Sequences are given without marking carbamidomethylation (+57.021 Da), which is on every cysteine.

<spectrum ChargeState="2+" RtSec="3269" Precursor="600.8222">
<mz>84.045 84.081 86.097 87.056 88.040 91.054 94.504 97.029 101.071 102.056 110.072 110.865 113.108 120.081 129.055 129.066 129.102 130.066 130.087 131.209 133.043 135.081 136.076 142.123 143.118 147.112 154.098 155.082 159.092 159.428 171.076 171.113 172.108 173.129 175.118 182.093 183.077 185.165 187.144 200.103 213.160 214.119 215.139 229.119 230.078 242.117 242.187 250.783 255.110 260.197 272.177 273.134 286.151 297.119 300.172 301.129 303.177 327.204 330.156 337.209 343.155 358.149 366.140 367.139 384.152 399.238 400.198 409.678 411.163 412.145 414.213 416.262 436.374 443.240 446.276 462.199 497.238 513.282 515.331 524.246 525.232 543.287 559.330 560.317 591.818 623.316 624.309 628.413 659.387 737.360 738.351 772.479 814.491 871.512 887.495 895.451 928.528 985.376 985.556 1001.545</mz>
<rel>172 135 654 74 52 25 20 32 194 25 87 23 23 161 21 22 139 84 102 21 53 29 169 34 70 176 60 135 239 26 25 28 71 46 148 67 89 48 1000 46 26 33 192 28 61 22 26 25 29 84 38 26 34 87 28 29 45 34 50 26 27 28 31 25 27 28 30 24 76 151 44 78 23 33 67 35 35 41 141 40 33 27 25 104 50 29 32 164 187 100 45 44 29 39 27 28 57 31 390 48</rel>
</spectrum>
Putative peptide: QANDIVNWLK [high, 99%]
Theoretical neutral mass: 1199.6299 Da | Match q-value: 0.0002 | Order not fixed by the main ion series: Q1-A2
Interpreted peaks: {"147.112": "y1", "260.197": "y2", "446.276": "y3", "560.317": "y4", "659.387": "y5", "772.479": "y6", "887.495": "y7", "1001.545": "y8", "200.103": "b2", "129.102": "y1-H2O", "130.087": "y1-NH3", "242.187": "y2-H2O", "543.287": "y4-NH3", "182.093": "b2-H2O", "183.077": "b2-NH3", "297.119": "b3-NH3", "411.163": "b4-H2O", "412.145": "b4-NH3", "524.246": "b5-H2O", "525.232": "b5-NH3", "623.316": "b6-H2O", "624.309": "b6-NH3", "737.360": "b7-H2O", "738.351": "b7-NH3", "101.071": "a1", "172.108": "a2", "286.151": "a3", "591.818": "p-H2O++", "327.204": "IVN internal", "400.198": "VNW internal", "414.213": "NWL internal", "513.282": "IVNW internal", "84.045": "immonium Q-NH3", "84.081": "immonium K-NH3", "86.097": "immonium L/I", "87.056": "immonium N", "88.040": "immonium D", "159.092": "immonium W"}

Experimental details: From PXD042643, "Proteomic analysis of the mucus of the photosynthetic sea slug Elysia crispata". The biological material was derived from Elysia crispata. Sample conditions: material: mucus; time: adult. Digestion enzyme: trypsin. Instrument and fragmentation method: Q Exactive, HCD.